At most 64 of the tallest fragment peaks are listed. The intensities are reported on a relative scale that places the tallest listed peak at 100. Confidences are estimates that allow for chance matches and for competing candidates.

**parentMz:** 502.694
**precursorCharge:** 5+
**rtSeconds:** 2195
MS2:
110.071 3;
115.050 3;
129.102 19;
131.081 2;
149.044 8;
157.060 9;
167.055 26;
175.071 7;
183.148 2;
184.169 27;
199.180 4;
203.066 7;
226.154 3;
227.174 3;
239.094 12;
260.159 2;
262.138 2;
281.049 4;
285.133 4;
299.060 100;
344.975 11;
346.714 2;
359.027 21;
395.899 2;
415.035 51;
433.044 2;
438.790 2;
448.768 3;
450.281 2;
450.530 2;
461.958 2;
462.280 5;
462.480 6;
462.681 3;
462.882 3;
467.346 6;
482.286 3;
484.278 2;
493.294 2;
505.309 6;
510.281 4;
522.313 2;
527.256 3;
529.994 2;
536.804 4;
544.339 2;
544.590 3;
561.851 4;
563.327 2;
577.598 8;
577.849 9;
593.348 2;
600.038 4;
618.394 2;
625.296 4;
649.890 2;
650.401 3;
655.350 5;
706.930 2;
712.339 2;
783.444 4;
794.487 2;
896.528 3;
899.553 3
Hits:
  SDPKFHPLHSKIIIIKKGHAKD (confidence 0.90)
Mods: none; Theoretical neutral mass: 2508.4329 Da; Explained intensity: 17%; Backbone bonds with an ion: 11 of 21; Species: Homo sapiens; Observed mass: 2508.434 Da
Ions assigned: {"y2": 262.14, "y5": 527.26, "y6": 655.35, "y7": 783.44, "y8": 896.53, "y8^2": 448.77, "y9^2": 505.31, "y10^2": 561.85, "y11^2": 618.39, "y14^2": 794.49, "y14^3": 529.99, "y16^2": 899.55, "y16^3": 600.04, "y20^5": 462.28, "b2": 203.07, "b6": 712.34, "a2": 175.07, "imm H": 110.07, "y20^5 isotope": 462.48, "y20^5 2nd isotope": 462.68, "y20^5 3rd isotope": 462.88}

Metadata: The sample comes from Homo sapiens. HLA class I (W6/32) and class II (Tü39, L243) peptide complexes immunoaffinity purified from tissue; peptides analysed by reversed-phase nanoLC-MS/MS on LTQ Orbitrap, five technical replicates per sample; Proteome Discoverer search, unspecific cleavage, 5% FDR. Sample conditions: material: tumor tissue; clinical group: clear cell renal cell carcinoma; extract: HLA class II peptides (Tü39 and L243 immunoprecipitation). Measurement was carried out with no protease digestion. The instrument in this experiment was LTQ Orbitrap; ions were fragmented by HCD.